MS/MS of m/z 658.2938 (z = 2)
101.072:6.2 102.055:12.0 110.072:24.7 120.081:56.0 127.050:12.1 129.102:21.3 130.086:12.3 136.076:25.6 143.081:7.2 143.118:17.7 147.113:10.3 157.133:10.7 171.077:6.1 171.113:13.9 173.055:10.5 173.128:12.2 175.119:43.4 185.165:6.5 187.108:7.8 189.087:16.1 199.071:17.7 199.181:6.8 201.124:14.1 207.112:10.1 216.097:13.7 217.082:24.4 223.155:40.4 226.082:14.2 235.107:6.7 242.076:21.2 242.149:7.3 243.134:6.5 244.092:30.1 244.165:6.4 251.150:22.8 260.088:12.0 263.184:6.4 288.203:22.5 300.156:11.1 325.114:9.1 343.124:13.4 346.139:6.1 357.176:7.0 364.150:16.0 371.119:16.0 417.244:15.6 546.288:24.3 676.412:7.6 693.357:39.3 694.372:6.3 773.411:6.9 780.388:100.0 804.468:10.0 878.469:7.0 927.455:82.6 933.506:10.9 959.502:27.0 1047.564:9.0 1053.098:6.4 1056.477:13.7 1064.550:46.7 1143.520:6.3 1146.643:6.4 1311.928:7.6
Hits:
- GDSEFSFEELR | firm
PTMs: none
Calculated monoisotopic mass: 1314.5728 Da
Explained intensity: 43%
Cleavages seen: 9 of 10
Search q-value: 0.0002
Protein: Mitotic checkpoint serine/threonine-protein kinase BUB1 (Bub1, O08901)
Location: 244-254
Protein's organism: Mus musculus
Observed mass: 1314.573 Da
Residues the ladder does not order: G1-D2
Fragment annotation: 102.06 -> imm(E) | 120.08 -> imm(F) | 173.06 -> b2 | 175.12 -> y1 | 242.08 -> b3-H2O | 260.09 -> b3 | 288.20 -> y2 | 346.14 -> internal-SEF-H2O | 364.15 -> internal-SEF | 371.12 -> b4-H2O | 417.24 -> y3 | 546.29 -> y4 | 693.36 -> y5 | 780.39 -> y6 | 927.46 -> y7 | 1143.52 -> y9

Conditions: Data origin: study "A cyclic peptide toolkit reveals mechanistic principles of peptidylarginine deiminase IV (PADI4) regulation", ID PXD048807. Source species: Mus musculus. Sample conditions: strain: E14 mouse embryonic stem cells; material: cell lysate; genotype: stable expression of human PADI4; extract: cyclic peptide pull-down. The digest was prepared with trypsin. Precursors were fragmented using HCD; instrument: Q Exactive.